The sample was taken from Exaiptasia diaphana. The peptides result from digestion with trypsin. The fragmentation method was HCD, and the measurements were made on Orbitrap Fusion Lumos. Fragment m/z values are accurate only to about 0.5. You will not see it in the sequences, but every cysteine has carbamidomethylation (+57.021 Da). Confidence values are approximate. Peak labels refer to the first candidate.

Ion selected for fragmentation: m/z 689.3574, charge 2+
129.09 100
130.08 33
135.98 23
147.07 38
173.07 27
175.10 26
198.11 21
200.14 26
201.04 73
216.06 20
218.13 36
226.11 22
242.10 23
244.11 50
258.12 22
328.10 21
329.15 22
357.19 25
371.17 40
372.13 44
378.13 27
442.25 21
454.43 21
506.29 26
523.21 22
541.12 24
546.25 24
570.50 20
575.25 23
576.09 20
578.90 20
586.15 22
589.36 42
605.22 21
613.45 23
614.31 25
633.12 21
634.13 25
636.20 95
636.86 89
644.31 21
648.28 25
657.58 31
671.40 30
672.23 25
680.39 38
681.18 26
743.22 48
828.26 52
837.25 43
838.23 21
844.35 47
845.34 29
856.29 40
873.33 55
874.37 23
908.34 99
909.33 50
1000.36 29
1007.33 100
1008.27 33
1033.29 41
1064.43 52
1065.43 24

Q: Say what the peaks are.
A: 147.07 = y1+ +K, 218.13 = y2+ +A, 546.25 = y6+, 837.25 = y9+ +M(ox)GS, 908.34 = y10+ +A, 1007.33 = y11+ +V, 1064.43 = y12+ +G, 589.36 = y13++ +I, 201.04 = b2+ +AE, 371.17 = b4+ +IG, 541.12 = b6+ +VA, 129.09 = y1-H2O+, 200.14 = y2-H2O+, 523.21 = b6-H2O+, 173.07 = a2+, 442.25 = a5+, 680.39 = precursor-H2O++, 838.23 = y9+ isotope, 909.33 = y10+ isotope, 1008.27 = y11+ isotope, 1065.43 = y12+ isotope

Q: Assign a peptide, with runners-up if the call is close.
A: AEIGVAM(ox)GSGTAVAK
Confidence in the match: confident

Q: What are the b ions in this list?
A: b2, b4 and b6.